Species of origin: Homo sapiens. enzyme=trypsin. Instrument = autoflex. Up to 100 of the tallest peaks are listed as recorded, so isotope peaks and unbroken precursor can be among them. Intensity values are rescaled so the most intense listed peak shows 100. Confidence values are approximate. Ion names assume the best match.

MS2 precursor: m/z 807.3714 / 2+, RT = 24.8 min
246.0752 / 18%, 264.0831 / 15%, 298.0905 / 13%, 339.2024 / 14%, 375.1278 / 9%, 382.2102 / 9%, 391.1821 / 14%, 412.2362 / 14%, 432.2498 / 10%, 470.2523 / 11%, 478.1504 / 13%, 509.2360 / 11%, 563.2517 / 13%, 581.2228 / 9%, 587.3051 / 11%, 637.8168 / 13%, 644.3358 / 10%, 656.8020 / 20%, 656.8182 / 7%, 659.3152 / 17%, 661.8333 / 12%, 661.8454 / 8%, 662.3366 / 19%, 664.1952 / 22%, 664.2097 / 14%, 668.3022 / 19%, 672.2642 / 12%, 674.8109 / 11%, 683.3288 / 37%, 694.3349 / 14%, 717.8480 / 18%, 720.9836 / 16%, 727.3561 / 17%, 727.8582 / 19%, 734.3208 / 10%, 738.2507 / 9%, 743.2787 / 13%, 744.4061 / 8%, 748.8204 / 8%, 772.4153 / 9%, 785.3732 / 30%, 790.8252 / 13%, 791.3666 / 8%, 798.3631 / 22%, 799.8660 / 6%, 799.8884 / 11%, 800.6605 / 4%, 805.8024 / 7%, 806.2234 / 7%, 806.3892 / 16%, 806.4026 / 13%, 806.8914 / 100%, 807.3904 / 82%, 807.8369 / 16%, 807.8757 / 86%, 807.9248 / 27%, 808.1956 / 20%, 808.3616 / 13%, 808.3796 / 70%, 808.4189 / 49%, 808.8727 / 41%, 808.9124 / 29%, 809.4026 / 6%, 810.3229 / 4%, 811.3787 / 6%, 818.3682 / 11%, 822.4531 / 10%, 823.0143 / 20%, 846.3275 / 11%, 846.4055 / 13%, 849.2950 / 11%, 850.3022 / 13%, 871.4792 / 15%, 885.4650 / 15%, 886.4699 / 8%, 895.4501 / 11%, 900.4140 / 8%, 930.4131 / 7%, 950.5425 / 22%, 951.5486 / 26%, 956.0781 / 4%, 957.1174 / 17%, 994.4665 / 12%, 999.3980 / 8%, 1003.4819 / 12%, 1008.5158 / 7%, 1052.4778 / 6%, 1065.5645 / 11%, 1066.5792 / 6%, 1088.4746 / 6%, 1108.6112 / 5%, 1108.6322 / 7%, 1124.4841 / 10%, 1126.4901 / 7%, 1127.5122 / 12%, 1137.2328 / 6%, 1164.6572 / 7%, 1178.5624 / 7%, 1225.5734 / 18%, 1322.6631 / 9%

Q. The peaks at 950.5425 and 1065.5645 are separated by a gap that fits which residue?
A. gap=115.0220; residue=aspartate (D); residue mass=115.0269

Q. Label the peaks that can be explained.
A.
a2	264.0831
y4	412.2362
b4	478.1504
y13^2	661.8333
y13^2 13C	662.3366
b6	664.2097
y14^2	727.3561
y14^2 13C	727.8582
b14^2	734.3208
parent-18^2	798.3631
y9	950.5425
y9 13C	951.5486
y10	1065.5645
y13	1322.6631

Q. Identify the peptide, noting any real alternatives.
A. {"C[Carbamidomethyl]MGEADPSIQLHGAK": 0.95}

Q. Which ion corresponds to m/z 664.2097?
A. m/z 664.2097 is labelled b6, which refers to the first 6 residues (CMGEAD), charge 1+.

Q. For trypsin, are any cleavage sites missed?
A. It has none.

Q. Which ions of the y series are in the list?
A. y4, y9, y10, y13 and y14.

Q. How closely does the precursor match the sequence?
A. Theoretical m/z 807.3742; mass error -3.4 ppm.